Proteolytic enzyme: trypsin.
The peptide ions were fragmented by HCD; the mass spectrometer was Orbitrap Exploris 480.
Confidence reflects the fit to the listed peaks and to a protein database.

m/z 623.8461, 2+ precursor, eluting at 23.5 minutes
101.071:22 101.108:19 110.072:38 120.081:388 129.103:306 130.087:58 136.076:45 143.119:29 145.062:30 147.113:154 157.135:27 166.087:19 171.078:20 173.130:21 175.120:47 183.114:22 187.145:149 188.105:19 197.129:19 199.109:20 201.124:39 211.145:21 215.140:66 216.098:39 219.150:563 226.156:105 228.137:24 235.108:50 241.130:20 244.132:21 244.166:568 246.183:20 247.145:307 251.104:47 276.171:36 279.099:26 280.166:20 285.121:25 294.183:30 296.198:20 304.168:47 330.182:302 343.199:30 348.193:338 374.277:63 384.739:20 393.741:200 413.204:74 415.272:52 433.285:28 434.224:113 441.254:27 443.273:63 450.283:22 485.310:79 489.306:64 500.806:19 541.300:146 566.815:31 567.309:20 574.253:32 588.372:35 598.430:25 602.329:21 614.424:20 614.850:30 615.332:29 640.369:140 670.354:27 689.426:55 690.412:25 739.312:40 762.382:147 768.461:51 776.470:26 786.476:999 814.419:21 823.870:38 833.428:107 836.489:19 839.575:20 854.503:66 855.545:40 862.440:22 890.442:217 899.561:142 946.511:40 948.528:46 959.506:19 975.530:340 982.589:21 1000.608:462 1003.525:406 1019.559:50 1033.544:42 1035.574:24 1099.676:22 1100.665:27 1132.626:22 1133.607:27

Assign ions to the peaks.
ion	m/z
y1 +K	147.113
y2 +P	244.166
y5 +AGL	485.310
b6	762.382
b8 +AG	890.442
b9 +L	1003.525
y1-H2O	129.103
y1-NH3	130.087
y2-H2O	226.156
b2-NH3	241.130
a8	862.440
a9	975.530
precursor-NH3^2	615.332
immonium K	101.108
immonium F	120.081

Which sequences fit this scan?
1. TRELFDAGLPK | 99%
Further peaks fit a co-eluting peptide: FVTLPTVDKVK/2 at m/z 623.88, with y2 246.183, b2 247.145, b3 348.193, y3 374.277, y4 489.306, y5 588.372, y6 689.426, y7 786.476, y8 899.561, y9 1000.608, y10 1099.676